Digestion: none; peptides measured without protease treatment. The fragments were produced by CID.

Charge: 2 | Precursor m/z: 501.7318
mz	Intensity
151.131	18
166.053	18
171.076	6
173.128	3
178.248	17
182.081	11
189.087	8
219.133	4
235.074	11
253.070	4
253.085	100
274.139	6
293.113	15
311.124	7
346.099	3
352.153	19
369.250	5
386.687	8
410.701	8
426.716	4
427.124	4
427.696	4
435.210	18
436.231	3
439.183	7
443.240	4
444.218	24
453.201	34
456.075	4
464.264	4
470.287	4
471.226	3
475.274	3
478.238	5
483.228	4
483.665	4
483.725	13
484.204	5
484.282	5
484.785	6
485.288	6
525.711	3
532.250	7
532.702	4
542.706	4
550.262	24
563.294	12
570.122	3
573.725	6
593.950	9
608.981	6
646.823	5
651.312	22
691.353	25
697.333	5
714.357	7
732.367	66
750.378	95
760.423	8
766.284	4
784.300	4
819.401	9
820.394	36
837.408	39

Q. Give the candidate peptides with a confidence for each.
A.
1. DPHTVTVSM[Oxidation] | 99%

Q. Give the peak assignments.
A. {"166.053": "y1", "189.087": "y2-CH4SO", "235.074": "y2-H2O", "253.085": "y2", "352.153": "y3", "386.687": "y7-H2O²⁺", "435.210": "y8-H2O²⁺", "444.218": "y8²⁺", "453.201": "y4", "532.250": "b5-H2O", "550.262": "b5", "651.312": "b6", "732.367": "b7-H2O", "750.378": "b7", "819.401": "b8-H2O", "837.408": "b8"}